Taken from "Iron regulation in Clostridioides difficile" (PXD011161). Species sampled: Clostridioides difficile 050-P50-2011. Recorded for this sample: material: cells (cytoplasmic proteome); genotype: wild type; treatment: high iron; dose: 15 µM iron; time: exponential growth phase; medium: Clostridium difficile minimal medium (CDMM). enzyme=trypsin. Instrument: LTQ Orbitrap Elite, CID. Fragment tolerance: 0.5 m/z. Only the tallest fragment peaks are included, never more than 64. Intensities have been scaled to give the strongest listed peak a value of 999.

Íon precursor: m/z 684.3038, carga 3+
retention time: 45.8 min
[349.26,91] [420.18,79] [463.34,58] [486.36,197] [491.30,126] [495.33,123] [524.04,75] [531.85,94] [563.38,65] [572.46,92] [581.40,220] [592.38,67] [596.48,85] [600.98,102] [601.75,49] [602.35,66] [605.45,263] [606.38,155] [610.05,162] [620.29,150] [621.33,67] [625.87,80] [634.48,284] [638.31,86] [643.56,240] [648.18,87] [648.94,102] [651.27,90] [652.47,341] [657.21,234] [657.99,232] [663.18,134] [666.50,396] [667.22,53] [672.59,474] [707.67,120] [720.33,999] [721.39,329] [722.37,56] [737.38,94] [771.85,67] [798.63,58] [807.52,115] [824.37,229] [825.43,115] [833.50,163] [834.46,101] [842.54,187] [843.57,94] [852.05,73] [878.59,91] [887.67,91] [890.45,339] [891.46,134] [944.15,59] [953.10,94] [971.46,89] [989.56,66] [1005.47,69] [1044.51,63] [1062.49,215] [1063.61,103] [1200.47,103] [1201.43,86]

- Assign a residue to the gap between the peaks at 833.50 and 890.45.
  Gap: 56.95 | Match: glycine (G) | Residue mass: 57.02

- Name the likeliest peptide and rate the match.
  ENGHTVGFM(+15.99)GDGINDAAAMK
Probability: 99%

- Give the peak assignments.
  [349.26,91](y3) [420.18,79](n/a) [463.34,58](n/a) [486.36,197](n/a) [491.30,126](y5) [495.33,123](b9²⁺) [524.04,75](b10²⁺) [531.85,94](y11²⁺) [563.38,65](n/a) [572.46,92](b11-H2O²⁺) [581.40,220](b11²⁺) [592.38,67](n/a) [596.48,85](y12-H2O²⁺) [600.98,102](b12-H2O²⁺) [601.75,49](n/a) [602.35,66](n/a) [605.45,263](y12²⁺) [606.38,155](n/a) [610.05,162](b12²⁺) [620.29,150](b6-H2O) [621.33,67](n/a) [625.87,80](n/a) [634.48,284](n/a) [638.31,86](b6) [643.56,240](n/a) [648.18,87](n/a) [648.94,102](n/a) [651.27,90](n/a) [652.47,341](n/a) [657.21,234](n/a) [657.99,232](n/a) [663.18,134](n/a) [666.50,396](b13²⁺) [667.22,53](n/a) [672.59,474](n/a) [707.67,120](y14²⁺) [720.33,999](y7) [721.39,329](y7 M+1) [722.37,56](n/a) [737.38,94](n/a) [771.85,67](b15-H2O²⁺) [798.63,58](y16-H2O²⁺) [807.52,115](y16²⁺ or b16-H2O²⁺) [824.37,229](b8-H2O) [825.43,115](n/a) [833.50,163](y8) [834.46,101](y8 M+1) [842.54,187](b8) [843.57,94](b8 M+1) [852.05,73](b17²⁺) [878.59,91](b18-H2O²⁺) [887.67,91](b18²⁺) [890.45,339](y9) [891.46,134](y9 M+1) [944.15,59](b19-H2O²⁺) [953.10,94](b19²⁺) [971.46,89](b9-H2O) [989.56,66](b9) [1005.47,69](y10) [1044.51,63](y11-H2O) [1062.49,215](y11) [1063.61,103](y11 M+1) [1200.47,103](b12-H2O) [1201.43,86](b12-H2O M+1)